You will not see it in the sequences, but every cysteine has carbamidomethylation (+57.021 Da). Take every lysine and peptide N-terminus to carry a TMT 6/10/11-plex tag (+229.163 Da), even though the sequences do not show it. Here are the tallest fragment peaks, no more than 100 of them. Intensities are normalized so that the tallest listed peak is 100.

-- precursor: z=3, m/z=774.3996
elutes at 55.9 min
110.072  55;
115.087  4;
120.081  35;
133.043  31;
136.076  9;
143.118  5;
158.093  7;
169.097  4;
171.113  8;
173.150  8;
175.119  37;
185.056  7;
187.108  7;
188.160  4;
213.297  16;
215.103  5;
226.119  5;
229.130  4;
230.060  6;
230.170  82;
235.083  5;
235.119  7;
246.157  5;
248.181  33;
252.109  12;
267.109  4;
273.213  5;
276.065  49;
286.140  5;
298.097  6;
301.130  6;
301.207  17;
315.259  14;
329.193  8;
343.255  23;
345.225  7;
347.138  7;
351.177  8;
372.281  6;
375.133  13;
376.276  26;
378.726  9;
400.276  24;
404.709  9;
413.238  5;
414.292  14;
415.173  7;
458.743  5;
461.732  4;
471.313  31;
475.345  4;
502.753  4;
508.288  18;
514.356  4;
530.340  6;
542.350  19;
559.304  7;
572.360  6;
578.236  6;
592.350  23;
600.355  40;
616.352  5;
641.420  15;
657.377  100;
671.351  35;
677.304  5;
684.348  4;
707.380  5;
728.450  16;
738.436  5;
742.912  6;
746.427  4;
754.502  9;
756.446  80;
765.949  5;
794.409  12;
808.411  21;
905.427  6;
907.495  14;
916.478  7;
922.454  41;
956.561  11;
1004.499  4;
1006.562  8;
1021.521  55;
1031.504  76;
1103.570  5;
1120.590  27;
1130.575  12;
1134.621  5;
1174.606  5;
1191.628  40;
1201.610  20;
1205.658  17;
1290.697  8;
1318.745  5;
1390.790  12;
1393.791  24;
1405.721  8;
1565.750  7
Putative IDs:
- AVAEGVCDVAVVNHYYVAR: 0.99
Calculated monoisotopic mass: 2320.1837 Da
Error: -2.9 ppm
Explained intensity: 70%
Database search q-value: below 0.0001
Protein: Iron transport system substrate-binding protein (Synpcc7942_1409, Q31ND0)
Location: 211-229
Peak assignments: 657.377 = b_5; 230.170 = intact tag; 756.446 = b_6; 1031.504 = b_8; 110.072 = imm H; 1021.521 = y_8; 276.065 = int CD; 922.454 = y_7; 1191.628 = y_10; 600.355 = b_4; 175.119 = y_1; 671.351 = y_5; 133.043 = imm C(cam); 471.313 = b_3; 1120.590 = y_9; 400.276 = b_2; 808.411 = y_6; 1201.610 = b_10; 508.288 = y_4; 301.207 = b_1; 728.450 = a_6; 375.133 = int VCD; 252.109 = int NH; 1130.575 = b_9; 136.076 = imm Y; 404.709 = y_6++; 1405.721 = y_12; 171.113 = int VA; 1290.697 = y_11; 351.177 = int VNH; 415.173 = int NHY; 345.225 = y_3; 158.093 = y_1-NH3; 916.478 = b_7; 1565.750 = y_13; 187.108 = int DV-CO; 372.281 = a_2; 905.427 = y_7-NH3; 572.360 = a_4; 578.236 = int NHYY; 301.130 = int HY; 246.157 = y_2; 143.118 = int VA-CO; 1174.606 = y_10-NH3; 215.103 = int DV; 738.436 = b_6-H2O; 1103.570 = y_9-NH3; 286.140 = int EGV; 273.213 = a_1; 502.753 = y_8-NH3++; 1004.499 = y_8-NH3; 461.732 = y_7++; 229.130 = y_2-NH3
Likely also present: IAQVLSDSEK (2+, m/z 774.45): 376.276 = y_1; 414.292 = b_2; 542.350 = b_3; 592.350 = y_3; 641.420 = b_4; 707.380 = y_4; 754.502 = b_5; 794.409 = y_5; 907.495 = y_6; 956.561 = b_7; 1006.562 = y_7; 1134.621 = y_8; 1205.658 = y_9

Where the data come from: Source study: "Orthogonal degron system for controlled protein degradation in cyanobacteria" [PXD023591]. The sample originates from Synechococcus elongatus PCC 7942 = FACHB-805. Sample conditions: strain: PCC 7942; method: TMT labelling, nanoLC-MS/MS Q Exactive HF-X, HCD DDA; mixed conditions: uninduced, 2 h induced, 4 h induced degron system (3 replicates each). The proteins were cleaved with trypsin.